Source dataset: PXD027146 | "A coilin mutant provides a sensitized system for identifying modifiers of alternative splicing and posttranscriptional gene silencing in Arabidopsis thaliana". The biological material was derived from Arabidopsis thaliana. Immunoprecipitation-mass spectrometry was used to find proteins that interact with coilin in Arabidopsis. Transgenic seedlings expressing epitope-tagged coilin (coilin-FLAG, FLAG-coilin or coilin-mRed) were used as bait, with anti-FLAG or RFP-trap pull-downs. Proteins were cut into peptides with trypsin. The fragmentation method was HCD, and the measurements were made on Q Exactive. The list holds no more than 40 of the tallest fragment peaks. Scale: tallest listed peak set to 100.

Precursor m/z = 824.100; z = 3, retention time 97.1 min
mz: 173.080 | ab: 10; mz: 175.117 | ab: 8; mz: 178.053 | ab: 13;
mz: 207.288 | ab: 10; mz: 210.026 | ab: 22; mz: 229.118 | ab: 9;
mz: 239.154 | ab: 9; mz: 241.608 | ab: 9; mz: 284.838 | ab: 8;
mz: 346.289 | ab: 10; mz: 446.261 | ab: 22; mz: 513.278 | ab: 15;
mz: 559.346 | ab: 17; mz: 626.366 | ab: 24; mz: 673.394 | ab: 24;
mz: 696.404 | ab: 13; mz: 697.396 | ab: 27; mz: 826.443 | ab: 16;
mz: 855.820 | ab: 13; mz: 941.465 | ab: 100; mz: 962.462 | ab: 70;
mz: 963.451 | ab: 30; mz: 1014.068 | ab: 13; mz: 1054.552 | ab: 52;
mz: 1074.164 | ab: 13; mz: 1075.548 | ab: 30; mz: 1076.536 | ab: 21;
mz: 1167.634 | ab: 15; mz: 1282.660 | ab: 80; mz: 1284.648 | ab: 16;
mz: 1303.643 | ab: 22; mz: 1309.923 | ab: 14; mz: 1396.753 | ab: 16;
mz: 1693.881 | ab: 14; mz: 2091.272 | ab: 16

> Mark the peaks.
int(DL) = 229.12 | y4 = 446.26 | b4 = 513.28 | y5 = 559.35 | b5 = 626.37 | y6 = 673.39 | b6 = 697.40 | b7 = 826.44 | b8 = 941.47 | y8 = 962.46 | b9 = 1054.55 | y9 = 1075.55 | b10 = 1167.63 | b11 = 1282.66 | y11 = 1303.64

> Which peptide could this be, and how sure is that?
  RLENLAEDLLDLLC(+57.02)ENLGLEK (confidence 0.99)

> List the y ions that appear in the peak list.
y4, y5, y6, y8, y9 and y11.

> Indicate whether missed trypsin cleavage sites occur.
The missed-cleavage count is 1, with no cut after R1.

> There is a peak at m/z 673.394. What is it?
m/z 673.394 corresponds to y6, i.e. the last 6 residues (NLGLEK), charge 1+.